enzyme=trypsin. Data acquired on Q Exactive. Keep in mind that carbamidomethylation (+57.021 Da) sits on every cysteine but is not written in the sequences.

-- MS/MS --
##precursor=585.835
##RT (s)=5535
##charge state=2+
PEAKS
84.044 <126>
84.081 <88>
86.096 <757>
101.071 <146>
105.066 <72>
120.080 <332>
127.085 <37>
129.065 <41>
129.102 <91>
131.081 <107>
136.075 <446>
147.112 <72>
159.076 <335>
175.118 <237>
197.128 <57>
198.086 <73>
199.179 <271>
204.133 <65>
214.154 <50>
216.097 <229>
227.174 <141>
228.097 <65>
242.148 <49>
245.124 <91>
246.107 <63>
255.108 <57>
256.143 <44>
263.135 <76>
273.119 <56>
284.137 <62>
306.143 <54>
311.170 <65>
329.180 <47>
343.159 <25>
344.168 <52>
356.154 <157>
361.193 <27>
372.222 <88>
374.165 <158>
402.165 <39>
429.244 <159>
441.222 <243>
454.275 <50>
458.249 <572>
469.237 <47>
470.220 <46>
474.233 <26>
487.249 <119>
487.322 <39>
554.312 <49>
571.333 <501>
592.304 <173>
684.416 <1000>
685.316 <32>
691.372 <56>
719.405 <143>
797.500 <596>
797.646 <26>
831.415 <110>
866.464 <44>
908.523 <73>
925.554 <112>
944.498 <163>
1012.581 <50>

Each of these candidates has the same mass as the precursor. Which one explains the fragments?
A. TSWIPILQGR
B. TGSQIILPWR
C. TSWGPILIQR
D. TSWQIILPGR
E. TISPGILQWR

The answer is B.

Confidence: confident, 99%
Peaks accounted for: [(684.42, "y5"), (86.10, "imm L/I"), (797.50, "y6"), (458.25, "y3"), (571.33, "y4"), (159.08, "b2"), (199.18, "int II-CO"), (441.22, "y3-NH3"), (175.12, "y1"), (216.10, "int SQ"), (374.17, "b4"), (356.15, "b4-H2O"), (101.07, "imm Q"), (227.17, "int II"), (84.04, "imm Q-NH3"), (487.25, "b5"), (925.55, "y7"), (131.08, "a2"), (198.09, "int SQ-H2O"), (908.52, "y7-NH3"), (228.10, "b3-H2O"), (311.17, "int SQI-H2O"), (246.11, "b3"), (284.14, "int PW"), (255.11, "int GSQ-H2O"), (273.12, "int GSQ"), (344.17, "y2-NH3"), (1012.58, "y8"), (214.15, "int QI-CO"), (242.15, "int QI"), (329.18, "int SQI"), (469.24, "b5-H2O"), (470.22, "b5-NH3"), (256.14, "int PW-CO"), (361.19, "y2")]